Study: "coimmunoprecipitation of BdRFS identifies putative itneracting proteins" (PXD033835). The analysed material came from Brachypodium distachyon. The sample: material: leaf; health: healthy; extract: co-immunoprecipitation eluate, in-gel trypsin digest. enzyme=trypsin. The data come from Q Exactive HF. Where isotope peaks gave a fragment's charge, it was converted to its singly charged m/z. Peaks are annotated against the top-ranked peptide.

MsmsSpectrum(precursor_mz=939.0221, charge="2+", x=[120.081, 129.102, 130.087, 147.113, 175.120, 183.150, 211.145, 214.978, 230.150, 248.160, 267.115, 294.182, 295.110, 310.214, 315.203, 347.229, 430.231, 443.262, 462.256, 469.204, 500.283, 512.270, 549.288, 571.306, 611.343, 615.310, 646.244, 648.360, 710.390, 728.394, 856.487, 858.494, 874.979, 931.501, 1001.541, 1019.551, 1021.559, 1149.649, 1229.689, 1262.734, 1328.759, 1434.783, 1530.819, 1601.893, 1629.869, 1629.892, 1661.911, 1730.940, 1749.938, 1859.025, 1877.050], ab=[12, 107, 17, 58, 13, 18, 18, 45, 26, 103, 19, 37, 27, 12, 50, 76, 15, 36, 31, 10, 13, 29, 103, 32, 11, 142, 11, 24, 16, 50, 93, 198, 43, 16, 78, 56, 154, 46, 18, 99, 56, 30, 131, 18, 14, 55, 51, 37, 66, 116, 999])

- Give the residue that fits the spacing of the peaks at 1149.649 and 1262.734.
  The match is leucine or isoleucine (L/I): gap 113.085, residue mass 113.084.

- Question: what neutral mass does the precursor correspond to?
  1876.030 Da, where the mass equals 2 times (m/z − 1.00728).

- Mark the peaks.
  147.113 → y1 +K
248.160 → y2 +T
347.229 → y3 +V
462.256 → y4 +D
549.288 → y5 +S
648.360 → y6 +V
858.494 → y8 +PL
1021.559 → y9 +Y
1149.649 → y10 +K
1262.734 → y11 +L
1434.783 → y13 +GD
1661.911 → y16 +GGL
874.979 → y17(2+) +S
443.262 → b5
500.283 → b6 +G
615.310 → b7 +D
728.394 → b8 +L
856.487 → b9 +K
1019.551 → b10 +Y
1229.689 → b12 +PL
1328.759 → b13 +V
1530.819 → b15 +SD
1629.892 → b16 +V
1730.940 → b17 +T
129.102 → y1-H2O
130.087 → y1-NH3
230.150 → y2-H2O
710.390 → b8-H2O
1001.541 → b10-H2O
1601.893 → a16
1877.050 → prec
183.150 → PL-CO internal
211.145 → PL internal
310.214 → PLV internal
512.270 → PLVSD internal
611.343 → PLVSDV internal

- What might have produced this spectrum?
  KSGGLGDLKYPLVSDVTK (confidence 99%)

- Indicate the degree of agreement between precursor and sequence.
  From the calculated m/z, 939.0226, an error of -0.5 ppm follows.

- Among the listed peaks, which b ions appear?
  b5, b6, b7, b8, b9, b10, b12, b13, b15, b16 and b17.

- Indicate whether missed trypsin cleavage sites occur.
  2 skipped, after K1 and K9.